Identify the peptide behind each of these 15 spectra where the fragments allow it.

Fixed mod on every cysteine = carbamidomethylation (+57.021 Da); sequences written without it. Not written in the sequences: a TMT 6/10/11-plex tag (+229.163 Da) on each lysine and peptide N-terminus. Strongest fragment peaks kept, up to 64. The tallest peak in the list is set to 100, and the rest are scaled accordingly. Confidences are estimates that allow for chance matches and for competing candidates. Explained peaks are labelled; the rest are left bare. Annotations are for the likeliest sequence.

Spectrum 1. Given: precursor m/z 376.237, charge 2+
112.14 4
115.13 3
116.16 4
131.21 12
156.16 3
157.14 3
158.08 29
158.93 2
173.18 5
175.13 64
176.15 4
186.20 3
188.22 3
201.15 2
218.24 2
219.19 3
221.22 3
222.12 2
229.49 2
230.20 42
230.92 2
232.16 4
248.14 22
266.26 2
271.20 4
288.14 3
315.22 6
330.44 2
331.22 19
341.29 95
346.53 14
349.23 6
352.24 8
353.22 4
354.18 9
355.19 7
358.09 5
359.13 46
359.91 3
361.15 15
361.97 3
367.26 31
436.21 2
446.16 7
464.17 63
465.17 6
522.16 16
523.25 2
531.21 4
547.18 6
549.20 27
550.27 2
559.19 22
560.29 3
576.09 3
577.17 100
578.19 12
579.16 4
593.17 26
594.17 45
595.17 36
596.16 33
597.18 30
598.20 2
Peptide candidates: none found

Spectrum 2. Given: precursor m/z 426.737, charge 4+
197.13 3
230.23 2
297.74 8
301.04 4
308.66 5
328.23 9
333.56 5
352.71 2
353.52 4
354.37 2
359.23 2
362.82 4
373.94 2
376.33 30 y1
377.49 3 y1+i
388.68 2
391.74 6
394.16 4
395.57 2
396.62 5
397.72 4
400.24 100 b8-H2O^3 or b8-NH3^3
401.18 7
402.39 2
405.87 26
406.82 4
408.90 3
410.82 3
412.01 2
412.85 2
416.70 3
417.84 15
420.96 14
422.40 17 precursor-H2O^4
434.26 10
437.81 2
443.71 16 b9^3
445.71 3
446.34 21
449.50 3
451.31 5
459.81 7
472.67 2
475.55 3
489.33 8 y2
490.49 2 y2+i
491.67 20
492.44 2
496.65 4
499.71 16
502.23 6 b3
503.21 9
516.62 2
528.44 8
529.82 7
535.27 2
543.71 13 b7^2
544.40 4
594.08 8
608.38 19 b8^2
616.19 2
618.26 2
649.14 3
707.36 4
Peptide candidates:
* ASNFHYHELK (90%)
Monoisotopic mass: 1702.9197 Da
Backbone bonds with an ion: 4 of 9
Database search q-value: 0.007
Protein's organism: Mus musculus
Residues whose order the peaks leave open: A1-N3, F4-H7

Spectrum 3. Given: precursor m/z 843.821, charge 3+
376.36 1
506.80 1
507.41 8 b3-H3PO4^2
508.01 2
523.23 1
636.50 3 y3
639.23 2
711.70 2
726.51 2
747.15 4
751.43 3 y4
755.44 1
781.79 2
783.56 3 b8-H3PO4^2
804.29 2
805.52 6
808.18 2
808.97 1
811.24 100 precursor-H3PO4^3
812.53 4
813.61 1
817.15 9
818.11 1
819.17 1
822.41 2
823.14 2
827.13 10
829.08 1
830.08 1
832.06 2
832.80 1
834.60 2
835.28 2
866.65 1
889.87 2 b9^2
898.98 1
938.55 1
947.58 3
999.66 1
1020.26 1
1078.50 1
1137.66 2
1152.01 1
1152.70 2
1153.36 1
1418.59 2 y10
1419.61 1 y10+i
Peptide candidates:
* KKS(ph)PNELVDDLFK (75%)

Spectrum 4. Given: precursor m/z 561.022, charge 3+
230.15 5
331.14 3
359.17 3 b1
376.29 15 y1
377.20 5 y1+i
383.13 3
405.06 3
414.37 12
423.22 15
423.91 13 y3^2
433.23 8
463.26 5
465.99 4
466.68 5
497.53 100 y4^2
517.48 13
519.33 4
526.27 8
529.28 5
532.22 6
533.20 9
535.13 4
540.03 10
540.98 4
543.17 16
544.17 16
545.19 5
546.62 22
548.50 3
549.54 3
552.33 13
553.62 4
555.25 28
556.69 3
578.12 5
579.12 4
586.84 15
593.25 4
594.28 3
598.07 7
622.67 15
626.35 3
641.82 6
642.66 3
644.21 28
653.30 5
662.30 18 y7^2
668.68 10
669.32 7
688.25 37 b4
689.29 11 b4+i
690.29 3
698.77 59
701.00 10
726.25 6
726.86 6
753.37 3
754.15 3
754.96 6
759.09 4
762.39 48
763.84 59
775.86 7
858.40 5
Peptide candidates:
* ETIDFLKK (55%)

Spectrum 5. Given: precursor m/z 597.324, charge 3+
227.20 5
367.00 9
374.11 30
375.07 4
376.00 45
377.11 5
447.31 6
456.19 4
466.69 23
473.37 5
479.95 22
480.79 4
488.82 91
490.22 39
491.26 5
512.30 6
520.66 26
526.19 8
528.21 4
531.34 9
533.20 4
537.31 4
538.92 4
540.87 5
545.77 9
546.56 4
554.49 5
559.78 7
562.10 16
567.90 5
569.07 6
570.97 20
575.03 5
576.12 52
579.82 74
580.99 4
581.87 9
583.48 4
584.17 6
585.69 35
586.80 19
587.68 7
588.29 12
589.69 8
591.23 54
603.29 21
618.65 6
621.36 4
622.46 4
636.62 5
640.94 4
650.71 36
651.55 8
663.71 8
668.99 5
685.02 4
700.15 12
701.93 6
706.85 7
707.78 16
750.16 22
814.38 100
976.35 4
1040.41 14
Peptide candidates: unassigned

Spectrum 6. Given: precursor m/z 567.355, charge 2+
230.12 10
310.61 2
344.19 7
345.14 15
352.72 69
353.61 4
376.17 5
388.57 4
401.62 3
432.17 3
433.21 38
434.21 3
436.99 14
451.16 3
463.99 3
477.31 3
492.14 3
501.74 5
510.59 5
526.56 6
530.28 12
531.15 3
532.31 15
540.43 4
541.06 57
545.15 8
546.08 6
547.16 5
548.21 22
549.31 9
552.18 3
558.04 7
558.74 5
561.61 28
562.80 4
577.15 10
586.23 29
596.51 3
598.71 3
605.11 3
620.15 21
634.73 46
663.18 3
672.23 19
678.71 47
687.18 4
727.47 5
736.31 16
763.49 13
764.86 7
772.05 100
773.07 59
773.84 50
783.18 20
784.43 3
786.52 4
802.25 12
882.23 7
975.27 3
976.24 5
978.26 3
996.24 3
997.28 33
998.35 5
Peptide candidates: unidentified

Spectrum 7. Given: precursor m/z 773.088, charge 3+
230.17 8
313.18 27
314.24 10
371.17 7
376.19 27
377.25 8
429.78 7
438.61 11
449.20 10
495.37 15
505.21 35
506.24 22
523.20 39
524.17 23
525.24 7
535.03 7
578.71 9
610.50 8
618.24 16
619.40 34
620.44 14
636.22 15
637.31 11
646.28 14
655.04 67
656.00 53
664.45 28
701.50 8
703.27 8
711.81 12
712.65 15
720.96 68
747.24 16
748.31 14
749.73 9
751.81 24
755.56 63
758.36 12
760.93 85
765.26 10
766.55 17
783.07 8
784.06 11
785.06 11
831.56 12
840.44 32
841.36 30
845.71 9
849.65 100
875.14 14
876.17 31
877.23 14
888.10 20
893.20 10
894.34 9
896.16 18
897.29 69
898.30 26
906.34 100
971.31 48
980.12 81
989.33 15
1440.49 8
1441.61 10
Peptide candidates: unassigned

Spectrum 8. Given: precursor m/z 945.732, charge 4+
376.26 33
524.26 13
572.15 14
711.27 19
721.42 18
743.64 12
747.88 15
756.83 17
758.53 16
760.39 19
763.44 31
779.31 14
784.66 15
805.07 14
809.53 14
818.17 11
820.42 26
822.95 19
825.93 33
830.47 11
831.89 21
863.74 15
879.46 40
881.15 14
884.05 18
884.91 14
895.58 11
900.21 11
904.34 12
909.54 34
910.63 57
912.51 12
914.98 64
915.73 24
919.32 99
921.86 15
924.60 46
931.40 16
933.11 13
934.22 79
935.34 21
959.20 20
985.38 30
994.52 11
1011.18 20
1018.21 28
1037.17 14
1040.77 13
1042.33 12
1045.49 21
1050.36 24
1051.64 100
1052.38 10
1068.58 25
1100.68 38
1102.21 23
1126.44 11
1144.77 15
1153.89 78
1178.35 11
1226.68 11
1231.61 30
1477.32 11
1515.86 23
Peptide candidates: not identified

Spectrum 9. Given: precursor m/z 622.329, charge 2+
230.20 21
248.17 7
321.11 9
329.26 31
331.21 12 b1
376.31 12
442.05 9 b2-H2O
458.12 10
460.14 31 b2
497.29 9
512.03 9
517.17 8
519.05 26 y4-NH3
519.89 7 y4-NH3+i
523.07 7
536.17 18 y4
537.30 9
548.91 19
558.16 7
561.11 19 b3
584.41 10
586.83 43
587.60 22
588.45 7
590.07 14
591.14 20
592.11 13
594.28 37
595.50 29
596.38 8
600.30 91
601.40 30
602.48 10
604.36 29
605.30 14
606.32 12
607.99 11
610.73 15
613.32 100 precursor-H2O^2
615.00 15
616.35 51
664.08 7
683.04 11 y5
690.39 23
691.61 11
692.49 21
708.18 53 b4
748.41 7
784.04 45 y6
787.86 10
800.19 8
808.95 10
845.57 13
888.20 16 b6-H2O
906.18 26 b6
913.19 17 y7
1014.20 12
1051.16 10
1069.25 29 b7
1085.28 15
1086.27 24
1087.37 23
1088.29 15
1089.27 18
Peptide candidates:
* TETFPTYR (90%)
Monoisotopic mass: 1242.6447 Da
Backbone bonds with an ion: 6 of 7
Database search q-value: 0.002
Protein's organism: Mus musculus
Residues whose order the peaks leave open: P5-T6

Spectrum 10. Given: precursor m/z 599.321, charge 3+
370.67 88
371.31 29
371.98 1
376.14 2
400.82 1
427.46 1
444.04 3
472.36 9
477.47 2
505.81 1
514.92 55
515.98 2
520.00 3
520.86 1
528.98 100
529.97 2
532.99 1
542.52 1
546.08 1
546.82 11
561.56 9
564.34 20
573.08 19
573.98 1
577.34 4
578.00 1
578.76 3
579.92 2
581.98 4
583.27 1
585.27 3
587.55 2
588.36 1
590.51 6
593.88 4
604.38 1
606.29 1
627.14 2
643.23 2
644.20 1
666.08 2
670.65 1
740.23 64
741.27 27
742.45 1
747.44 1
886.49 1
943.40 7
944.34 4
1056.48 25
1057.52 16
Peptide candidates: not identified

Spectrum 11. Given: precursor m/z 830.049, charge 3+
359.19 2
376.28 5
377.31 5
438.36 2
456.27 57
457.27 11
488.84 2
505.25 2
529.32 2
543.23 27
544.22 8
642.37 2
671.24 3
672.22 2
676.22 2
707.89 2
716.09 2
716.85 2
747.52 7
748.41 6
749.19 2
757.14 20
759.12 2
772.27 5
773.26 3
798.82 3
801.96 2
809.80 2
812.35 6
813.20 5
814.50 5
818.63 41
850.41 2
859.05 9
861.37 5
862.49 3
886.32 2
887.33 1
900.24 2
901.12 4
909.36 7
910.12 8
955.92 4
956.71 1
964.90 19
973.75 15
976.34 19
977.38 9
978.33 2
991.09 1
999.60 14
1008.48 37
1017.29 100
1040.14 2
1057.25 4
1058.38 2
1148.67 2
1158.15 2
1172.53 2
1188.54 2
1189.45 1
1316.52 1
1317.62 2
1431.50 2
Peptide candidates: no reliable match

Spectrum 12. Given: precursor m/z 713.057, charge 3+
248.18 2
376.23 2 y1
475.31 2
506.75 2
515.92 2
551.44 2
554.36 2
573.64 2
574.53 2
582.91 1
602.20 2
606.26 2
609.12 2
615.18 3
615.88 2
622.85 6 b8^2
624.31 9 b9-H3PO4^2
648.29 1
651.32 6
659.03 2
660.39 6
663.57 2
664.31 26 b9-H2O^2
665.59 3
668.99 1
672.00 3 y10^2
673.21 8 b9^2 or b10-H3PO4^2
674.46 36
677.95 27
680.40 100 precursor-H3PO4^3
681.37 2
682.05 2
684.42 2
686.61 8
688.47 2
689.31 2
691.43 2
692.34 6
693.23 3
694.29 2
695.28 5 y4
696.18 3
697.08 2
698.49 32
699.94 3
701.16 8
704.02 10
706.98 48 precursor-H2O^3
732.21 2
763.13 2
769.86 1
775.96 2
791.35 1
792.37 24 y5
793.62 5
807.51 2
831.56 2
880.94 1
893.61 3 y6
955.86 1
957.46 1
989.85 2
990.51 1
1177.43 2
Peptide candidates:
* RLS(ph)EQLAHTPTAFK (80%)

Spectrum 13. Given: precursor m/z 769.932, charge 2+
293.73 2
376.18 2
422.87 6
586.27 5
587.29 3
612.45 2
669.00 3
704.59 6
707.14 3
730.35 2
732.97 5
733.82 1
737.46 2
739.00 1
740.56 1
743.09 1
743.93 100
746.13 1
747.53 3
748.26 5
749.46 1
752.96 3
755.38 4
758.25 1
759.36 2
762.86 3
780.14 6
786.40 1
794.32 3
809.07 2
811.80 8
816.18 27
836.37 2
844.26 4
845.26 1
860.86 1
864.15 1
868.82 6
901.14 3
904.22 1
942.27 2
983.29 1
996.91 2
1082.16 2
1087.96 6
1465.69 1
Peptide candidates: no reliable match

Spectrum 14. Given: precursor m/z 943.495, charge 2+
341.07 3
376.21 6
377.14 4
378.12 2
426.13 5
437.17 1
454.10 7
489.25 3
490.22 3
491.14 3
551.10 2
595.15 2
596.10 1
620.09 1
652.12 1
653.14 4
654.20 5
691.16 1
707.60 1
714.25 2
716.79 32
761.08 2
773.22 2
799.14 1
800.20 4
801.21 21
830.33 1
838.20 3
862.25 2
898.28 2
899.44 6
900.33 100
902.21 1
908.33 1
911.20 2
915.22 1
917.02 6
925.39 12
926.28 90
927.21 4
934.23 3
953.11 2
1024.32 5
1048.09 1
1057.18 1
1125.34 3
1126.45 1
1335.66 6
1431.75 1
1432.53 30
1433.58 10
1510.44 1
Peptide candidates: none found

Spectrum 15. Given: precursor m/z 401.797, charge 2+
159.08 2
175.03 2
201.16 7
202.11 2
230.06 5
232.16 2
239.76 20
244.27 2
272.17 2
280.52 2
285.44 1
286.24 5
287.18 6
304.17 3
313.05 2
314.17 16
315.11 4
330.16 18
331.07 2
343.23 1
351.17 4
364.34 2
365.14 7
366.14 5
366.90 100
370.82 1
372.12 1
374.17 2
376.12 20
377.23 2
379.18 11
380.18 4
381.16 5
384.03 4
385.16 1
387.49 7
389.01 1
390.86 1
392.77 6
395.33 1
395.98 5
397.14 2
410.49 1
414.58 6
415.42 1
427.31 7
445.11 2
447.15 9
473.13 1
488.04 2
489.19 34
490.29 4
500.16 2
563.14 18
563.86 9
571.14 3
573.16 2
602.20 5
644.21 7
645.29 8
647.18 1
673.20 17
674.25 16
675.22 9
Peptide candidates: no confident match

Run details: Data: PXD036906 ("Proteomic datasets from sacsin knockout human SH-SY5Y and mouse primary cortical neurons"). The sample analysed here came from Mus musculus. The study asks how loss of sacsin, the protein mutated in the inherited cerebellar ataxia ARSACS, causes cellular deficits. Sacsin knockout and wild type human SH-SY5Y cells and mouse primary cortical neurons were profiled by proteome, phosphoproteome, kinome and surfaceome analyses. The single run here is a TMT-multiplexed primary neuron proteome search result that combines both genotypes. Digestion was done with trypsin. The data were collected using CID fragmentation. Fragment masses are of low resolution, good to about 0.5 m/z.